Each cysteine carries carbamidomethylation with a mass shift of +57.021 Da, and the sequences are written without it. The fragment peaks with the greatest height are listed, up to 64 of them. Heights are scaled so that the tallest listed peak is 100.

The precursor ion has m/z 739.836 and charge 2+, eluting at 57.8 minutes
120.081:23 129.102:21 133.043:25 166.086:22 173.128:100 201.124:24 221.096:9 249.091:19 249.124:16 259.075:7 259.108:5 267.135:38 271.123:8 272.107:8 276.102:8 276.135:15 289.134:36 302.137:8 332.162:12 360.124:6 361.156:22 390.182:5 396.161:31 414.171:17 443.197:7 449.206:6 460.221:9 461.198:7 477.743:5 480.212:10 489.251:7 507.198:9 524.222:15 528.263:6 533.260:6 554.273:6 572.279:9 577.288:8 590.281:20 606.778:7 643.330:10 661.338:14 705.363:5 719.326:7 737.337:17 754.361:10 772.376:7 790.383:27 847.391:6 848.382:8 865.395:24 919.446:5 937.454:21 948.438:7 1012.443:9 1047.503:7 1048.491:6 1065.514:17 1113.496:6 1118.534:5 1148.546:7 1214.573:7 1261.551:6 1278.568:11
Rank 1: SICKTAEFQM(ox)TF
How sure: secure, 99%
Mods: oxidation on M10 | Formula: C64H99N15O21S2 | Explained intensity: 70% | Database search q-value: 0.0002 | Protein: Myelin proteolipid protein (PLP1, P60201) | Position in protein: 226-237 | Neutral mass: 1477.657 Da | Residues the ladder does not order: S1-I2, T5-A6
Fragment annotation:
| m/z | ion |
|---|---|
| 120.081 | immonium F |
| 133.043 | immonium C(cam) |
| 166.086 | y1 |
| 173.128 | a2 |
| 201.124 | b2 |
| 221.096 | int(M(ox)T-CO) |
| 249.091 | int(M(ox)T) |
| 249.124 | y2-H2O |
| 267.135 | y2 |
| 276.102 | int(QM(ox)) |
| 276.135 | int(FQ) |
| 289.134 | int(CK) |
| 302.137 | int(TAE) |
| 361.156 | b3 |
| 390.182 | int(CKT) |
| 396.161 | y3-H2O |
| 414.171 | y3 |
| 449.206 | int(TAEF) |
| 460.221 | b8-H2O^2 |
| 489.251 | b4 |
| 524.222 | y4-H2O |
| 533.260 | b9^2 |
| 606.778 | b10^2 |
| 643.330 | b6-H2O |
| 661.338 | b6 |
| 772.376 | b7-H2O |
| 790.383 | b7 |
| 919.446 | b8-H2O |
| 937.454 | b8 |
| 1047.503 | b9-H2O |
| 1048.491 | b9-NH3 |
| 1065.514 | b9 |
| 1118.534 | y9 |
| 1148.546 | b10-CH4SO |
| 1261.551 | y10-NH3 |
| 1278.568 | y10 |

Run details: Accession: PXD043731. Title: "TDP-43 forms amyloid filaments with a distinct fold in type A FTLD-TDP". Organism: Homo sapiens. The peptides result from digestion with chymotrypsin. Note that the data were acquired on Orbitrap Eclipse with HCD fragmentation.